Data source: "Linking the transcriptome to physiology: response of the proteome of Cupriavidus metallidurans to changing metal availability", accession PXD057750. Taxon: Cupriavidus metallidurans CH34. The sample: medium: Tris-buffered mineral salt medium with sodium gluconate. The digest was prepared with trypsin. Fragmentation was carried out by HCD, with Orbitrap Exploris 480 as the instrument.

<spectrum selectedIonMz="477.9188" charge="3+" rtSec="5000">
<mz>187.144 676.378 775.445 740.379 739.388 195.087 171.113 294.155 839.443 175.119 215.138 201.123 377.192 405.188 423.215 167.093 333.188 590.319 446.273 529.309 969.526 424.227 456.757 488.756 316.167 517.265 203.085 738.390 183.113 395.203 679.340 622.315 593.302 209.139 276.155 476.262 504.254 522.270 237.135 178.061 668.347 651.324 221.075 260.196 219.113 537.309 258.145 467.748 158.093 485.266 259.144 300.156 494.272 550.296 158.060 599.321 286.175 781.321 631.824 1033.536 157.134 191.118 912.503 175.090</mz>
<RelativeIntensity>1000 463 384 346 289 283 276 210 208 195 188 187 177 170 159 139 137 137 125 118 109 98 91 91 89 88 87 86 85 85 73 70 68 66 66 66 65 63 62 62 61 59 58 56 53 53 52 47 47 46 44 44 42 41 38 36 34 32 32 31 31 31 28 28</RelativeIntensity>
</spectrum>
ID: GIEVGHVFM(+15.99)LGTR
Confidence in the match: 99%
Modified residues: oxidation on M9; Calculated mass: 1430.7340 Da; Mass error: +0.4 ppm; Species: Cupriavidus metallidurans; Neutral mass: 1430.735 Da
Peak assignments:
* 175.119 = y1
* 333.188 = y3
* 446.273 = y4
* 740.379 = y6
* 488.756 = y8 2+
* 1033.536 = y9
* 517.265 = y9 2+
* 171.113 = b2
* 300.156 = b3
* 593.302 = b6
* 839.443 = b8
* 158.093 = y1-NH3
* 259.144 = y2-NH3
* 529.309 = y5-CH4SO
* 676.378 = y6-CH4SO
* 775.445 = y7-CH4SO
* 912.503 = y8-CH4SO
* 456.757 = y8-CH4SO 2+
* 969.526 = y9-CH4SO
* 485.266 = y9-CH4SO 2+
* 622.315 = y11-H2O 2+
* 294.155 = VGH internal